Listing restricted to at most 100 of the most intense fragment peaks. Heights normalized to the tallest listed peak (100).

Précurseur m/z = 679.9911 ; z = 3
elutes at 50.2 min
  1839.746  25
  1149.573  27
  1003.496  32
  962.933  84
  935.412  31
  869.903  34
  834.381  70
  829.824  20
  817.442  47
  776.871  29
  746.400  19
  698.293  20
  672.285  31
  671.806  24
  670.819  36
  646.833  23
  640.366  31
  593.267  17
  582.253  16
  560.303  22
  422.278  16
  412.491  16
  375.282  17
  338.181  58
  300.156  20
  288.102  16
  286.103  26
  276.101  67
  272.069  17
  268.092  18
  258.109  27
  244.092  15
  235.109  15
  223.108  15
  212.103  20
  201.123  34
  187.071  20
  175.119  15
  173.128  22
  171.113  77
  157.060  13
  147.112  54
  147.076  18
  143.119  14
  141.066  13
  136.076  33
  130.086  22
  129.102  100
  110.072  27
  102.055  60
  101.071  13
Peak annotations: y1-H2O = 129.102; y16++ = 962.933; b2 = 171.113; y13++ = 834.381; imm E = 102.055; y1 = 147.112; y14++ = 869.903; y12++ = 776.871; int(GEA) = 258.109; y10++ = 646.833; y1-NH3 = 130.086; b3 = 300.156; y3 = 422.278; a2 = 143.119
Best match: LGEADEMLDNNREEFKK
Match probability: 99%
Other contenders: none in contention
Precursor error: +2.0 ppm; Matched intensity: 41%; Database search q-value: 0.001; Neutral mass: 2036.951 Da

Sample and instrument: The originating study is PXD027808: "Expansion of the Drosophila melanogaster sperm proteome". Sample source (organism): Drosophila melanogaster. enzyme=trypsin. For these measurements the instrument was Q Exactive.